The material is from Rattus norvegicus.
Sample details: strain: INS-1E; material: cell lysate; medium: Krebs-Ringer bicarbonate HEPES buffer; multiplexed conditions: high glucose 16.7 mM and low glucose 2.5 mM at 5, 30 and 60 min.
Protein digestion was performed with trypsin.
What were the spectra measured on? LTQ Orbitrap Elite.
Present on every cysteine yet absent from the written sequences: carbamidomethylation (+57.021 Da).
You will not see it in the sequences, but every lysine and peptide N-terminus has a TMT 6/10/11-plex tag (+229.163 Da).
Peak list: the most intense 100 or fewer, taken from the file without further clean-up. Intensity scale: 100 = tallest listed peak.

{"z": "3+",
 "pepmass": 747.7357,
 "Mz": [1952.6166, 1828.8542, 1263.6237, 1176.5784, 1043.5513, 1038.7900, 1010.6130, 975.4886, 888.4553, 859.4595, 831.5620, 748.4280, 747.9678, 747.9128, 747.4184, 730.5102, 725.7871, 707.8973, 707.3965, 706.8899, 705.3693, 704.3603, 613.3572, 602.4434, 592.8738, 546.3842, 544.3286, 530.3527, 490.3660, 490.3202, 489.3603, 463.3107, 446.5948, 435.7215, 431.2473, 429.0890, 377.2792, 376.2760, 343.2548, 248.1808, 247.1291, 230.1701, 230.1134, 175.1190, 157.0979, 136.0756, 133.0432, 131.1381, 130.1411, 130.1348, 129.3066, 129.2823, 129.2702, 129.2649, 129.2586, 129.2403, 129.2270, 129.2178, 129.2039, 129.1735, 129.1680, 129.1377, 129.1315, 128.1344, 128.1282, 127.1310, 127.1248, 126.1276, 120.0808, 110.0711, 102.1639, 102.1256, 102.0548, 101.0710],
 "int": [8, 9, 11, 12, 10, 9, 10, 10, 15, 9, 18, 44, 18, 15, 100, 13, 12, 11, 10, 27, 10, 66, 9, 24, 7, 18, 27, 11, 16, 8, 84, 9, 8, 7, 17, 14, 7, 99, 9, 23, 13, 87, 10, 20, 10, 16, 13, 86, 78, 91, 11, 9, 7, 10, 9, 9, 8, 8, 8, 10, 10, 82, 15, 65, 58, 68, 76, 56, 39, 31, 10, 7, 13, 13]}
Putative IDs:
1) NSLCPSSSNSFTQLLK (99%)
Modified residues: only the fixed ones | Formula: C91[13C]8H163N23[15N]2O31S | Calculated monoisotopic mass: 2240.1877 Da | Precursor mass error: -1.1 ppm | Intensity explained: 66% | Bond coverage: 11 of 15 | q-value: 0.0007 | Neutral mass: 2240.185 Da | Stretches of unproven order: N1-S2, P5-S6, S8-N9, S10-F11
Ion assignments:
- immonium Q, 101.0710
- immonium F, 120.0808
- reporter ion, 126.1276
- reporter ion, 127.1248
- reporter ion, 127.1310
- reporter ion, 128.1282
- reporter ion, 128.1344
- reporter ion, 129.1315
- reporter ion, 129.1377
- reporter ion, 130.1348
- reporter ion, 130.1411
- reporter ion, 131.1381
- immonium C(cam), 133.0432
- internal TQ, 230.1134
- tag ion, 230.1701
- y1, 376.2760
- y1 isotope, 377.2792
- b2, 431.2473
- y2, 489.3603
- y2 isotope, 490.3660
- b3, 544.3286
- y3, 602.4434
- b4, 704.3603
- b4 isotope, 705.3693
- y4, 730.5102
- y5, 831.5620
- b6, 888.4553
- b7, 975.4886
- b9, 1176.5784